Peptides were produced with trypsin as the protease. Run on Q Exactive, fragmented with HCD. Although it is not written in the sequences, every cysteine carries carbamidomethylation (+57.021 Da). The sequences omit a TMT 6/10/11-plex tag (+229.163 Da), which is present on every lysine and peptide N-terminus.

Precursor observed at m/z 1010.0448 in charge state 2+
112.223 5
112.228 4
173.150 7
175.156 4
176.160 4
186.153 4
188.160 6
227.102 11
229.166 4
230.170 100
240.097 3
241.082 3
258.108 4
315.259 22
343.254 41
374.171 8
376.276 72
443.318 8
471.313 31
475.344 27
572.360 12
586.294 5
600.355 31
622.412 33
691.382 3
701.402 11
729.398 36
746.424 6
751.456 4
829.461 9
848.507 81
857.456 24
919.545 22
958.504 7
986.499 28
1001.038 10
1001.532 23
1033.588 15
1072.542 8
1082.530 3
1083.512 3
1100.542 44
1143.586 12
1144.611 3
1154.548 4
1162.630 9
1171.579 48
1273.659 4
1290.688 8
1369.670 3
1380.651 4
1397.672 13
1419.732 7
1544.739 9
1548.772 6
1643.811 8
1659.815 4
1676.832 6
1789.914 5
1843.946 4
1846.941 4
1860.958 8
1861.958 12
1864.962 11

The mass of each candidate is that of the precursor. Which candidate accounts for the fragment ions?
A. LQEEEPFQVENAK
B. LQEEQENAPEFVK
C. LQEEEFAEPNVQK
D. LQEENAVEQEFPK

Answer: B

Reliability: near certain
Ions assigned: 376.276 -> y1+, 475.344 -> y2+, 622.412 -> y3+, 751.456 -> y4+, 848.507 -> y5+, 919.545 -> y6+, 1033.588 -> y7+, 1162.630 -> y8+, 1290.688 -> y9+, 1419.732 -> y10+, 1548.772 -> y11+, 1676.832 -> y12+, 343.254 -> b1+, 471.313 -> b2+, 600.355 -> b3+, 729.398 -> b4+, 857.456 -> b5+, 986.499 -> b6+, 1100.542 -> b7+, 1171.579 -> b8+, 1397.672 -> b10+, 1544.739 -> b11+, 1643.811 -> b12+, 1144.611 -> y8-H2O+, 1273.659 -> y9-NH3+, 1659.815 -> y12-NH3+, 1082.530 -> b7-H2O+, 1083.512 -> b7-NH3+, 1154.548 -> b8-NH3+, 1380.651 -> b10-NH3+, 315.259 -> a1+, 443.318 -> a2+, 572.360 -> a3+, 701.402 -> a4+, 829.461 -> a5+, 958.504 -> a6+, 1072.542 -> a7+, 1143.586 -> a8+, 1369.670 -> a10+, 1001.038 -> prec-H2O++, 1001.532 -> prec-NH3++, 227.102 -> internal PE, 240.097 -> internal QE-H2O, 258.108 -> internal QE, 374.171 -> internal PEF, 230.170 -> whole tag